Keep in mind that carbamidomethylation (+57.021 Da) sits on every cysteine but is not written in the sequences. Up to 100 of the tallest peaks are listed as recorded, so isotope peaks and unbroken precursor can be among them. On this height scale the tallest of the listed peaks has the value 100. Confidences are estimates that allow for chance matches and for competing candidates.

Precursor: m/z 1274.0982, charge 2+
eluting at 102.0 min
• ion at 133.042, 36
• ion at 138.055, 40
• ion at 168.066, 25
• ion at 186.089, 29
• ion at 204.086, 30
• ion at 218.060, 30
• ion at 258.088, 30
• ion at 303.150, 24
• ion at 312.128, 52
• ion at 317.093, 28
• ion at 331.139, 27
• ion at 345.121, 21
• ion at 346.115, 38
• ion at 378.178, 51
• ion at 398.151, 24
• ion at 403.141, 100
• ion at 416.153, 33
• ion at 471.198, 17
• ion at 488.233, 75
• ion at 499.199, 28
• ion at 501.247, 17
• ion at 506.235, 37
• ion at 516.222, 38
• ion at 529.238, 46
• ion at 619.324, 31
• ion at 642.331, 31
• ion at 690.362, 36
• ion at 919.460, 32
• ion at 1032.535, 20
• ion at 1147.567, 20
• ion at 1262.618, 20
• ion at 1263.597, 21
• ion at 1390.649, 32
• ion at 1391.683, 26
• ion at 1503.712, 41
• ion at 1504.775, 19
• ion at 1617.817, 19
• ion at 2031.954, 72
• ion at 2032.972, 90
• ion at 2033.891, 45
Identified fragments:
- 378.178: y3
- 506.235: y4
- 619.324: y5
- 690.362: y6
- 919.460: y8
- 1032.535: y9
- 1147.567: y10
- 1262.618: y11
- 1390.649: y12
- 1503.712: y13
- 2031.954: y18
- 186.089: b2
- 346.115: b3
- 403.141: b4
- 516.222: b5
- 499.199: b5-NH3
- 218.060: int. CG
- 258.088: int. PC
- 331.139: int. CGI
- 345.121: int. PCS
- 529.238: int. PCSAL
- 133.042: immonium C(cam)
- 2032.972: y18 13C
Putative peptide: NACGIPCSALLQDDITQAIQCAK
Est. probability: 99%
Modifications: only the fixed ones
Explained intensity: 63%
Backbone bonds with an ion: 14 of 22
Measured neutral mass: 2546.182 Da

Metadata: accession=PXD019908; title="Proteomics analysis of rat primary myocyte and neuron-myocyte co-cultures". Source species: Rattus norvegicus. Protease for the digest: trypsin. Data were collected on Q Exactive.